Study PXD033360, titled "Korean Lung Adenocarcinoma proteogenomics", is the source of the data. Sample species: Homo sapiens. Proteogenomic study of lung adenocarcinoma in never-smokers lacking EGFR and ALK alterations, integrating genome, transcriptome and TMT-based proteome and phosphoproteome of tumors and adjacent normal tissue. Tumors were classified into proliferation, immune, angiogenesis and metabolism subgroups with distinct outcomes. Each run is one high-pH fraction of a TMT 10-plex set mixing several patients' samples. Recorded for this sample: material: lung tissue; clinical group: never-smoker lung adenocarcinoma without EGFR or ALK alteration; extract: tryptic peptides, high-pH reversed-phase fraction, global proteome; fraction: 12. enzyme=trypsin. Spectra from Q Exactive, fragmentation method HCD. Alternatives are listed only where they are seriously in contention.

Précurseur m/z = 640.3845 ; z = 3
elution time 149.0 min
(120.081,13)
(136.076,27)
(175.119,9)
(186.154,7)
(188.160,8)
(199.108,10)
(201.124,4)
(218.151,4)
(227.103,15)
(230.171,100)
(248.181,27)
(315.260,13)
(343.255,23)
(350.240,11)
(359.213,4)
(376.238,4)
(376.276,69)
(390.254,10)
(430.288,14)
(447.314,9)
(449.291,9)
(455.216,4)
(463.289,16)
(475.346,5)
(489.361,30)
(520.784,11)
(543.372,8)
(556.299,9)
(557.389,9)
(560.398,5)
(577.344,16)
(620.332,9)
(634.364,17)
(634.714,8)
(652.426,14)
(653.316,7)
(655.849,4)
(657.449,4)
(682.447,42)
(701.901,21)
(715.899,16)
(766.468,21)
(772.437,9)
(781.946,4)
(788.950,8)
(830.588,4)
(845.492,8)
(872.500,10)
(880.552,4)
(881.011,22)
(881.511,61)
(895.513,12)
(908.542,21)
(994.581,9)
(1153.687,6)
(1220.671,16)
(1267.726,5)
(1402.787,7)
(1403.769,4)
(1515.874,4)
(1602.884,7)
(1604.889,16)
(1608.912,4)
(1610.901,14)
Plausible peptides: {"(+229.16)-ISLRPEVENYLK(+229.16)": "99%"}
Modified residues: a TMT 6/10/11-plex tag on the N-terminus and a TMT 6/10/11-plex tag on K12 | Theoretical neutral mass: 1918.1293 Da | Precursor mass error: +1.2 ppm | Explained intensity: 62% | From protein: tRNA (cytosine(72)-C(5))-methyltransferase NSUN6 (NSUN6, Q8TEA1) | Taxon: Homo sapiens | Observed mass: 1918.132 Da | Order taken from the database: P5-E6
Interpreted peaks: y1 at 376.276, y2 at 489.361, y3 at 652.426, y4 at 766.468, y5 at 895.513, y6 at 994.581, y8 at 1220.671, y11++ at 788.950, b1 at 343.255, b2 at 430.288, b3 at 543.372, b4++ at 350.240, b6++ at 463.289, b8 at 1153.687, b8++ at 577.344, b9 at 1267.726, b9++ at 634.364, b10++ at 715.899, b11++ at 772.437, b4-NH3 at 682.447, b5-NH3++ at 390.254, b6-NH3 at 908.542, a1 at 315.260, precursor-NH3+++ at 634.714, internal-PE-CO at 199.108, internal-SL at 201.124, internal-PE at 227.103, internal-PEVE at 455.216, Imm-Y at 136.076, whole tag at 230.171